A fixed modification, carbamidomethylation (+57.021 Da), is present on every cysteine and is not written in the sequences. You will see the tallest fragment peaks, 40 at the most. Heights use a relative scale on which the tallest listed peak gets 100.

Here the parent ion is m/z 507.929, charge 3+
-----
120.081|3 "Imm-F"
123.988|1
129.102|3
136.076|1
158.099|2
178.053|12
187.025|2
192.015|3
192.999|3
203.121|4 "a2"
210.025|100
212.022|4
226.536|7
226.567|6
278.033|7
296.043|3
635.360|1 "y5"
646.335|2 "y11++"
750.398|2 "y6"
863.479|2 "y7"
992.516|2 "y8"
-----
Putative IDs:
#1 MVDALELDKANFR | 90%
PTMs: none; Formula: C66H108N18O21S; Theoretical neutral mass: 1520.7657 Da; Intensity explained: 9%; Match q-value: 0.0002; From protein: Nonmuscle myosin heavy chain b (DAEQUDRAFT_732373, A0A165LNU6); Residues: 787-799; Observed mass: 1520.765 Da; Stretches of unproven order: M1-V2, D3-L5, K9-R13

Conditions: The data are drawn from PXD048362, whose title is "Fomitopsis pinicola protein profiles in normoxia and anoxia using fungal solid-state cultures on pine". The sample material stems from Fomitopsis pinicola. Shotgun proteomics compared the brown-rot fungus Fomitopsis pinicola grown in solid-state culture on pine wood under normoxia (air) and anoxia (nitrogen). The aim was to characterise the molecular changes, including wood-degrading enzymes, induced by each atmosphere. The enzyme used for digestion was trypsin. Which instrument? Orbitrap Exploris 480.